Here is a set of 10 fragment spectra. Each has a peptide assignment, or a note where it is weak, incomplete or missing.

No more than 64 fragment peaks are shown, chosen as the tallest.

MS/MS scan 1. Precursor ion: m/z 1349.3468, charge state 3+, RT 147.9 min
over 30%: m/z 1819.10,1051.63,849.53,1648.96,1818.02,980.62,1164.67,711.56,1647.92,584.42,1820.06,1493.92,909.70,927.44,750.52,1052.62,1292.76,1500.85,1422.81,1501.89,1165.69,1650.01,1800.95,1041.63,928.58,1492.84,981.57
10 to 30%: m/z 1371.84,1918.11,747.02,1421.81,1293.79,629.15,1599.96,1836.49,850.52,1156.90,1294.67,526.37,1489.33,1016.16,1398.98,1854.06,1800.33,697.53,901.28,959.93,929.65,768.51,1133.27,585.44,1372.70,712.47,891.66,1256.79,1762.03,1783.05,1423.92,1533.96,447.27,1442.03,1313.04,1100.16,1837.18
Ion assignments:
447.27  y2
584.42  y3
697.53  y4
768.51  y5
928.58  y6
1041.63  y7
1156.90  y8
1762.03  y13
1918.11  y15
1016.16  y16++
1133.27  y18++
1313.04  y21++
1442.03  y23++
1533.96  y25++
849.53  b6
980.62  b7
1051.63  b8
526.37  b8++
1164.67  b9
1292.76  b10
1421.81  b11
711.56  b11++
1492.84  b12
747.02  b12++
891.66  b14++
1800.33  b30++
1489.33  y24-H2O++
750.52  b5 or y5-H2O
1648.96  y12 or y27++
585.44  y3 13C
850.52  b6 13C
929.65  y6 13C
981.57  b7 13C
1052.62  b8 13C
1165.69  b9 13C
1293.79  b10 13C
Best hit: (tmt)-FQSSAVMALQEAC(cam)EAYLVGLFEDTN(deam)LC(cam)AIHAK(tmt) (55%); (tmt)-FQSSAVMALQEAC(cam)EAYLVGLFEDTNLC(cam)AIHAK(tmt) as its M+1 isotope (5%)
The 1 Da shift has two readings: isotope or deamidation.

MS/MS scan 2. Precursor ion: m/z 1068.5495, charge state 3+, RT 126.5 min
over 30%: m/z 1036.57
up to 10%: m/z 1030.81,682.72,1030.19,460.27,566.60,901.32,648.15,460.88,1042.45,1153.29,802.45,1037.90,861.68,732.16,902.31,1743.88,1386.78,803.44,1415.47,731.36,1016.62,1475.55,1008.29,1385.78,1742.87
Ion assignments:
460.27  y4++
566.60  y6++
648.15  y7++
802.45  b5
1385.78  b10
1742.87  b13
682.72  y8-H3PO4++
803.44  b5 13C
Best hit: (tmt)-ESQIDVLQQDELDS(ph)YPDSVK(tmt)K(tmt) (85%)
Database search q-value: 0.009 | From protein: Nectin-3 (NECTIN3, Q9NQS3) | Order not fixed by the main ion series: E1-D5, V6-D10, E11-D13, P16-D17, S18-K21

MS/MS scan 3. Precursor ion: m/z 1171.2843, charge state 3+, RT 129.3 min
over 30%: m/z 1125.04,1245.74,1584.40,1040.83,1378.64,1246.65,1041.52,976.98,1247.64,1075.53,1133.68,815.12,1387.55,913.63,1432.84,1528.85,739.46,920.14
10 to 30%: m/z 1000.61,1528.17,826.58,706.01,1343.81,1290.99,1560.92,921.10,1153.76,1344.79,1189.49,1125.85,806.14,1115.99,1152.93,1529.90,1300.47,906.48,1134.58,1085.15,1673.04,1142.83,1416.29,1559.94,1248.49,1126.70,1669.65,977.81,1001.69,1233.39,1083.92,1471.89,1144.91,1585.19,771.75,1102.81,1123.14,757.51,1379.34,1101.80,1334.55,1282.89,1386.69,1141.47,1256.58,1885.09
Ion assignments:
739.46  y7
826.58  y8
913.63  y9
1000.61  y10
1101.80  y11
1245.74  y13
1344.79  y14
1559.94  y16
1673.04  y17
976.98  b16++
1041.52  b17++
1256.58  b22++
1300.47  b23++
1343.81  b24++
1387.55  b25++
1528.17  b28++
1584.40  b29++
1669.65  b31++
1153.76  b20-H2O++
1001.69  y10 13C
1246.65  y13 13C
Best hit: (tmt)-SHPSLSTTN(deam)QQMSPIIQSVGSTSSSPALLGIR (30%); (tmt)-SHPSLSTTNQQMSPIIQSVGSTSSSPALLGIR as its M+1 isotope (30%); (tmt)-SHPSLSTTNQQ(deam)MSPIIQSVGSTSSSPALLGIR (10%); (tmt)-SHPSLSTTNQ(deam)QMSPIIQSVGSTSSSPALLGIR (10%)

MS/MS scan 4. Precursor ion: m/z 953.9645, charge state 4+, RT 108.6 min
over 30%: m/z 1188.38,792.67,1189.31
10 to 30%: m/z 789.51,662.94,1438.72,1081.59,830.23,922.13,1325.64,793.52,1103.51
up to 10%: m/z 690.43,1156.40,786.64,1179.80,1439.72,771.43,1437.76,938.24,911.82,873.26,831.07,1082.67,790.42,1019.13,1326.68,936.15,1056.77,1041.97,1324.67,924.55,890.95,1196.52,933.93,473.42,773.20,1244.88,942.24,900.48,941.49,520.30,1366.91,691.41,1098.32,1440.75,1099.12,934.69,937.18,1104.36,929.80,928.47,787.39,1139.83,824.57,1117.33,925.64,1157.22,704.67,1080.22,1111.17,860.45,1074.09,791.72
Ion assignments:
924.55  y7
1111.17  y18++
1139.83  y19++
1188.38  y20++
792.67  y20+++
1244.88  y21++
830.23  y21+++
789.51  b6
1081.59  b8
1324.67  b10
662.94  b10++
1437.76  b11
786.64  y20-H2O+++
771.43  b6-H2O
690.43  b5 or y5
790.42  b6 13C
925.64  y7 13C
Best hit: (tmt)-SGNSDVYENEIPGGQYTNLHFQAHSM(ox)GLGSK(tmt) as its M+1 isotope (55%); (tmt)-SGNSDVYEN(deam)EIPGGQYTNLHFQAHSM(ox)GLGSK(tmt) (15%); (tmt)-SGN(deam)SDVYENEIPGGQYTNLHFQAHSM(ox)GLGSK(tmt) (10%); (tmt)-SGNSDVYENEIPGGQYTN(deam)LHFQAHSM(ox)GLGSK(tmt) (5%)
From protein: Pyruvate carboxylase, mitochondrial (PC, P11498)

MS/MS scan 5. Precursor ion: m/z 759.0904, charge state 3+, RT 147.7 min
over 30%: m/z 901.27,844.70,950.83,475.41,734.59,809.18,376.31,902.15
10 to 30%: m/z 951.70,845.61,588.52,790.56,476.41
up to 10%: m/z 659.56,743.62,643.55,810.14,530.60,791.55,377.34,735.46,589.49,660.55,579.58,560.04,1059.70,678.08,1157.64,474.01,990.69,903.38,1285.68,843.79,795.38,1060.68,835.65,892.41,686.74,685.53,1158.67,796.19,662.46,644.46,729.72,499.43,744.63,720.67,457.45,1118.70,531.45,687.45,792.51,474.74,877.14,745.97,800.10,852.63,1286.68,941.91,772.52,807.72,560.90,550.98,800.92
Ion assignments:
376.31  y1
475.41  y2
588.52  y3
659.56  y4
790.56  y5
990.69  y7
1118.70  y8
560.04  y8++
499.43  b3
662.46  b4
1157.64  b8
579.58  b8++
1285.68  b9
643.55  b9++
743.62  b11++
809.18  b12++
844.70  b13++
901.27  b14++
950.83  b15++
1059.70  b8-H3PO4
530.60  b8-H3PO4++
678.08  b10-H2O++
734.59  b11-H2O++
835.65  b13-H2O++
377.34  y1 13C
476.41  y2 13C
589.49  y3 13C
660.55  y4 13C
791.55  y5 13C
1060.68  b8-H3PO4 13C
1158.67  b8 13C
1286.68  b9 13C
Best hit: (tmt)-AVVYS(ph)NTIQSIMAIVK(tmt) (90%); (tmt)-AVVYSNT(ph)IQSIMAIVK(tmt) (5%)
The doubt is over which residue is modified.
From protein: Guanine nucleotide-binding protein G(i) subunit alpha-2 (GNAI2, P04899) | Order not fixed by the main ion series: A1-V3, S5-I8, S10-I11

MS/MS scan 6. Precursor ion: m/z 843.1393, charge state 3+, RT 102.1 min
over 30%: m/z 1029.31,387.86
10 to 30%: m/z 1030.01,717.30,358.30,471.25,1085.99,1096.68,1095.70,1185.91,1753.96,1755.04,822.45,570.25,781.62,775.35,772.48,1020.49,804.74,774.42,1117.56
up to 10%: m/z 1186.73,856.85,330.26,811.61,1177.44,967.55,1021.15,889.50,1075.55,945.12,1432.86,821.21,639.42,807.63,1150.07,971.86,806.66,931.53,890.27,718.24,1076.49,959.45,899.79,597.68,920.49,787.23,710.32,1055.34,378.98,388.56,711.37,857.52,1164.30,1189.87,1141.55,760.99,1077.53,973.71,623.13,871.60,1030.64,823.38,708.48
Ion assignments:
774.42  y4
387.86  y4++
889.50  y5
1075.55  y7
1432.86  y10
717.30  y10++
945.12  y14++
1029.31  y16++
1085.99  y17++
358.30  b1
471.25  b2
639.42  b4
710.32  b5
967.55  b7
1095.70  b8
1753.96  b14
1177.44  b17++
871.60  y5-H2O
959.45  y6-NH3
330.26  a1
1020.49  y16-H2O++ or y16-NH3++
1076.49  y7 13C
1755.04  b14 13C
Best hit: (tmt)-QIPAAQEQPFIVSN(deam)QNK(tmt)R (85%); (tmt)-QIPAAQEQPFIVSNQN(deam)K(tmt)R (10%); (tmt)-QIPAAQEQPFIVSNQ(deam)NK(tmt)R (5%)
The doubt is over which residue is modified.
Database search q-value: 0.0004 | From protein: Integrin alpha-2 (ITGA2, P17301) | Order not fixed by the main ion series: P3-A4, Q6-E7, P9-I11, V12-S13, Q15-K17

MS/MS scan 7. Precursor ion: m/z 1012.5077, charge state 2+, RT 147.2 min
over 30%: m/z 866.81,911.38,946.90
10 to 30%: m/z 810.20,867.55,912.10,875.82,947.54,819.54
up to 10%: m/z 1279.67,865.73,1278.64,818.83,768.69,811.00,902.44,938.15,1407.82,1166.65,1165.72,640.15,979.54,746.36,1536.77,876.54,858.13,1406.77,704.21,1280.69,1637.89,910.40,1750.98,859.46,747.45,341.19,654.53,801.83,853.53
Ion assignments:
865.73  b5
979.54  b6
1165.72  b7
1278.64  b8
1407.82  b9
Best hit: (tmt)-VC(cam)NYVNWIQ(deam)QTIAAN (50%); (tmt)-VC(cam)NYVNWIQQ(deam)TIAAN (35%)
The doubt is over which residue is modified.
From protein: Trypsin (P00761)

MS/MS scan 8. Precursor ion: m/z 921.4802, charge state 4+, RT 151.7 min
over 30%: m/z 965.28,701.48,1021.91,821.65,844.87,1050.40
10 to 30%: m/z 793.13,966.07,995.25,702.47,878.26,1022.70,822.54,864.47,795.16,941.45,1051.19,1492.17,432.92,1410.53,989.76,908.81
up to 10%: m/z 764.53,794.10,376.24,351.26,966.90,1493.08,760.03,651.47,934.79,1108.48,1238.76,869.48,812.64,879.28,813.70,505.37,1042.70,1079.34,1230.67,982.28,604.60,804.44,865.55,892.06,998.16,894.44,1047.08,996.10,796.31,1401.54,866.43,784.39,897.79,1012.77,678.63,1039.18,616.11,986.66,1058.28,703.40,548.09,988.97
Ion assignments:
376.24  y1
505.37  y2
701.48  y4
351.26  y4++
864.47  y5
432.92  y5++
678.63  y9++
764.53  y11++
793.13  y12++
821.65  y13++
878.26  y14++
934.79  y15++
804.44  b6
1230.67  b10
651.47  b11++
795.16  b14++
844.87  b15++
908.81  b16++
965.28  b17++
1021.91  b18++
1050.40  b19++
1410.53  b26++
1492.17  b27++
1039.18  y17-H2O++
1012.77  b18-H2O++
989.76  y16-H2O++ or b8
702.47  y4 13C
865.55  y5 13C
Best hit: (tmt)-AFAGDIANQLATDAVQILGGN(deam)GFNTEYPVEK(tmt) (25%); (tmt)-AFAGDIAN(deam)QLATDAVQILGGNGFNTEYPVEK(tmt) (15%); (tmt)-AFAGDIANQ(deam)LATDAVQILGGNGFNTEYPVEK(tmt) (10%); (tmt)-AFAGDIANQLATDAVQILGGNGFN(deam)TEYPVEK(tmt) (5%)
The doubt is over which residue is modified.

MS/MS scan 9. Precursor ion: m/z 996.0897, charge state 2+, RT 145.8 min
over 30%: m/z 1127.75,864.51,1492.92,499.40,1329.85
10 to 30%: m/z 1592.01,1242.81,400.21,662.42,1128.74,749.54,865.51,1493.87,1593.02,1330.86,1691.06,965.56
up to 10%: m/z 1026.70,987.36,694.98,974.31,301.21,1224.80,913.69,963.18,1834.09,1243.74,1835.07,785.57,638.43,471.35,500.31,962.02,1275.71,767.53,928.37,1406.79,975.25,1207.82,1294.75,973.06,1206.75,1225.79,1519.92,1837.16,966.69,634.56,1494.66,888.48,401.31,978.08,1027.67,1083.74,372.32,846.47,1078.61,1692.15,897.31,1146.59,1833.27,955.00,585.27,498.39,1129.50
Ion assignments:
401.31  y3
785.57  y7
913.69  y8
1026.70  y9
1127.75  y10
1242.81  y11
1329.85  y12
1492.92  y13
1592.01  y14
1691.06  y15
301.21  b1
400.21  b2
499.40  b3
662.42  b4
749.54  b5
864.51  b6
965.56  b7
1078.61  b8
1206.75  b9
1406.79  b11
1519.92  b12
767.53  y7-H2O
1224.80  y11-H2O
846.47  b6-H2O
1275.71  b10-H2O
372.32  a2
471.35  a3
634.56  a4
987.36  precursor-H2O++
500.31  b3 13C
865.51  b6 13C
966.69  b7 13C
1027.67  y9 13C
1128.74  y10 13C
1243.74  y11 13C
1330.86  y12 13C
1493.87  y13 13C
1593.02  y14 13C
1692.15  y15 13C
Best hit: (tmt)-AVVYSN(deam)TIQSIIAIIR (99%)
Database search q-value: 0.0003 | From protein: Guanine nucleotide-binding protein G(i) subunit alpha-1 (GNAI1, P63096) | Order not fixed by the main ion series: S10-I11, I14-R16

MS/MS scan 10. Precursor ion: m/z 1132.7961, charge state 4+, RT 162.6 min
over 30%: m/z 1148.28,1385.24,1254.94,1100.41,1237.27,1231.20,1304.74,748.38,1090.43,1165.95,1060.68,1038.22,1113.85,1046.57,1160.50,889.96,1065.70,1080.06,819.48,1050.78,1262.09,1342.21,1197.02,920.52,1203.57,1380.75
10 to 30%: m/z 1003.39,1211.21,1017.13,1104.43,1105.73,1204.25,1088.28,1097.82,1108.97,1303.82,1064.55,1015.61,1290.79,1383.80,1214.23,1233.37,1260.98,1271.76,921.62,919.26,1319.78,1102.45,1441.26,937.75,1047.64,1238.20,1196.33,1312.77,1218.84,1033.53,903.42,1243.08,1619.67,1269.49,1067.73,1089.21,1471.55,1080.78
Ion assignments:
748.38  y4
819.48  y5
920.52  y6
1033.53  y7
1290.79  y9
919.26  b14++
1090.43  b17++
1211.21  b19++
1254.94  b20++
1003.39  b24+++
1080.06  b26+++
1203.57  b29+++
1237.27  b30+++
903.42  y6-NH3
1015.61  y7-H2O
1619.67  b12-H2O or b26++
921.62  y6 13C
Best hit: (tmt)-MEENHHSTAEELQATLQELSDQQQMVQELTAENEK(tmt) as its M+1 isotope (35%); (tmt)-MEEN(deam)HHSTAEELQATLQELSDQQQMVQELTAENEK(tmt) (35%); (tmt)-MEENHHSTAEELQ(deam)ATLQELSDQQQMVQELTAENEK(tmt) (10%); (tmt)-MEENHHSTAEELQATLQ(deam)ELSDQQQMVQELTAENEK(tmt) (5%)
The 1 Da shift has two readings: isotope or deamidation.
From protein: Cytospin-B (SPECC1, Q5M775)

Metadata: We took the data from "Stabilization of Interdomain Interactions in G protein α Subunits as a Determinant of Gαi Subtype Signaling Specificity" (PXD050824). This sample is of Homo sapiens origin. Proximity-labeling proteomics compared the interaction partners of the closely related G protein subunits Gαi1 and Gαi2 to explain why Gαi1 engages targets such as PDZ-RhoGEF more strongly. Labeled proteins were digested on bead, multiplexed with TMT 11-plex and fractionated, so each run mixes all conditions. On-bead tryptic digestion of proximity-labeled proteins, TMT 11-plex labeling, high-pH reversed-phase fractionation into eight fractions; nanoLC C18 50 cm, Orbitrap Fusion with multinotch SPS-MS3 quantitation. Digested with trypsin. Acquired on Orbitrap Fusion with CID. Expect fragment mass errors of up to 0.5 m/z.